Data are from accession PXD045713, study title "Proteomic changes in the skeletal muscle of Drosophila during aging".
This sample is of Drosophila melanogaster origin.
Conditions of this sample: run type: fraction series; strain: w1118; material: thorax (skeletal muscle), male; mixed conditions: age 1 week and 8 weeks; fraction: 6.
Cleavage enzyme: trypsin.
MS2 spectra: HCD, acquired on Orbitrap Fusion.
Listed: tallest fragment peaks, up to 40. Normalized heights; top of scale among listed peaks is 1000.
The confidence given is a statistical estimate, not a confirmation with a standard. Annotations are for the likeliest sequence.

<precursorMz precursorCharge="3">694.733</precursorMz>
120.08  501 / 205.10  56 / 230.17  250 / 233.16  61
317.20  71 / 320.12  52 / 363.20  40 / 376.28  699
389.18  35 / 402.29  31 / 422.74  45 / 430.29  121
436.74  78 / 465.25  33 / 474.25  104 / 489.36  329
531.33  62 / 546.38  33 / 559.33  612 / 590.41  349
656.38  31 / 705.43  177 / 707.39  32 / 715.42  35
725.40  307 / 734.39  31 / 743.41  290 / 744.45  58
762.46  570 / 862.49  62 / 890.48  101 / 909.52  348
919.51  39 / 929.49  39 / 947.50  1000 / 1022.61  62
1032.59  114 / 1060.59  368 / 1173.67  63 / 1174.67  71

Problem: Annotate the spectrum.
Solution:
* 376.28 = y1 +K[+229.1629]
* 489.36 = y2 +L
* 590.41 = y3 +T
* 705.43 = y4 +D
* 762.46 = y5 +G
* 909.52 = y6 +F
* 1022.61 = y7 +L
* 317.20 = b1 +[+229.1629]-S
* 430.29 = b2 +I
* 559.33 = b3 +E
* 656.38 = b4 +P
* 743.41 = b5 +S
* 890.48 = b6 +F
* 947.50 = b7 +G
* 1060.59 = b8 +L
* 1173.67 = b9 +L
* 744.45 = y5-H2O
* 725.40 = b5-H2O
* 929.49 = b7-H2O
* 402.29 = a2
* 531.33 = a3
* 715.42 = a5
* 862.49 = a6
* 919.51 = a7
* 1032.59 = a8
* 205.10 = FG internal
* 320.12 = FGD internal
* 389.18 = PSFG internal
* 120.08 = Imm-F
* 230.17 = tag ion
* 1174.67 = b9 isotope

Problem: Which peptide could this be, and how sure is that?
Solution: [+229.1629]-SIEPSFGLLFGDTLK[+229.1629] (99%)